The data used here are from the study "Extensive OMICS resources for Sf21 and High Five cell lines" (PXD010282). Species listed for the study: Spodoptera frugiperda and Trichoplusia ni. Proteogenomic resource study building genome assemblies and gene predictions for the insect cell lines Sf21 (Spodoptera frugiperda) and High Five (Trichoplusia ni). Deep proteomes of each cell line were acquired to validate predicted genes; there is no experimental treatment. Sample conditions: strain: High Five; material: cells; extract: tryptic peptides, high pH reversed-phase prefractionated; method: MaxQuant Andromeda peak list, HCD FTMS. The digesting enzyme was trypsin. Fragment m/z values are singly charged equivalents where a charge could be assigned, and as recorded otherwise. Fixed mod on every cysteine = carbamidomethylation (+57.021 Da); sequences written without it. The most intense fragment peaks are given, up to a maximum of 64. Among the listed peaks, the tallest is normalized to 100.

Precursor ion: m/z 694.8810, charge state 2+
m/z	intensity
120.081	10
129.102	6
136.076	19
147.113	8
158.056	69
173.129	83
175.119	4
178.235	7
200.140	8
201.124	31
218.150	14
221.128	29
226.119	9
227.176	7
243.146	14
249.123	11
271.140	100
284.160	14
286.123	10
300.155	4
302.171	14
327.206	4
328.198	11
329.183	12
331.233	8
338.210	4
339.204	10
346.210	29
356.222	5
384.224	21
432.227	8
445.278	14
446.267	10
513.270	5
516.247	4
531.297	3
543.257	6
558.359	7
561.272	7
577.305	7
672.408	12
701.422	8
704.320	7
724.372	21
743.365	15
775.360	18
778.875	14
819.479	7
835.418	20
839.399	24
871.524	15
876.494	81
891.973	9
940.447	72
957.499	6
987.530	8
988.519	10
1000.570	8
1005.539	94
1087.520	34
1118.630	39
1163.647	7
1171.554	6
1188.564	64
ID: (+43.01)-NLLEGFNLVQAK
ID confidence: probable, 90%
Next best: nothing close
Mods: carbamylation on the N-terminus; Elemental formula: C62H101N17O19; Calculated monoisotopic mass: 1387.7460 Da; Precursor error: +1.1 ppm; Matched intensity: 51%; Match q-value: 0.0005; Protein: 39S ribosomal protein L12, mitochondrial (LOC113494754, A0A7E5VL31); Location: 134-145; Species: Trichoplusia ni; Measured neutral mass: 1387.747 Da
Matched peaks: 120.081 [immonium F]; 129.102 [y1-H2O]; 147.113 [y1]; 158.056 [b1]; 200.140 [y2-H2O]; 201.124 [y2-NH3]; 218.150 [y2]; 227.176 [LL internal]; 243.146 [a2]; 271.140 [b2]; 300.155 [LEG internal]; 327.206 [NLV internal]; 328.198 [y6-NH3++]; 329.183 [y3-NH3]; 346.210 [y3]; 384.224 [b3]; 432.227 [GFNL internal]; 445.278 [y4]; 513.270 [b4]; 558.359 [y5]; 672.408 [y6]; 819.479 [y7]; 876.494 [y8]; 987.530 [y9-H2O]; 988.519 [y9-NH3]; 1005.539 [y9]; 1118.630 [y10]